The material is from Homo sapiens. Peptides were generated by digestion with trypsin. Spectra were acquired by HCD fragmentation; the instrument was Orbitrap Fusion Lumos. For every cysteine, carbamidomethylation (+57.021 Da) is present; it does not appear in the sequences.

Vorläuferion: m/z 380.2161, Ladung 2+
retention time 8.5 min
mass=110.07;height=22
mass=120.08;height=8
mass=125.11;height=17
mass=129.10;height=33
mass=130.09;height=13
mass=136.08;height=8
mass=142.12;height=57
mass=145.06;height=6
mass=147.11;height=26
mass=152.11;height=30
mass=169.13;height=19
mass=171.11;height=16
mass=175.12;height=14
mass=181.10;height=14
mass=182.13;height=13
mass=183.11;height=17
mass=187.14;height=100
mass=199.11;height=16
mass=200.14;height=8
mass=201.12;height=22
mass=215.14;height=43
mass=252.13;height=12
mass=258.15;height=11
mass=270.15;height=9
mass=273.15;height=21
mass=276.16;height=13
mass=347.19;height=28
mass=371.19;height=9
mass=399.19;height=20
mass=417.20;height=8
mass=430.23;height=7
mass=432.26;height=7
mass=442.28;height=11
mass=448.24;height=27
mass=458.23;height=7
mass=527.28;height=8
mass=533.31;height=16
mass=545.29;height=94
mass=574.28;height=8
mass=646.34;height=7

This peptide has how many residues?
7 residues in total.

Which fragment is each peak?
- y(1)-H2O, 129.10
- y(1)-NH3, 130.09
- y(1), 147.11
- internal TP-CO, 171.11
- internal TP-H2O, 181.10
- a(2), 187.14
- internal TP, 199.11
- b(2), 215.14
- internal PTA-H2O, 252.13
- y(2)-H2O, 258.15
- internal PTA, 270.15
- y(5)++, 273.15
- y(2), 276.16
- y(3), 347.19
- internal TPTA, 371.19
- internal PTAE, 399.19
- y(4)-H2O, 430.23
- y(4), 448.24
- y(5)-H2O, 527.28
- y(5), 545.29
- y(6), 646.34

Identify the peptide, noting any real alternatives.
LTPTAEK (high)

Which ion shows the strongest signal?
The peak at m/z 187.14 belongs to a(2), i.e. the first 2 residues (LT), charge 1+, minus CO.

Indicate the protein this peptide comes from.
Histidine ammonia-lyase (HAL, P42357), residues 138 to 144.

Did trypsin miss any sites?
None.

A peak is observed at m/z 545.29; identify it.
mz=545.29; ion=y(5); description=the last 5 residues (PTAEK), charge 1+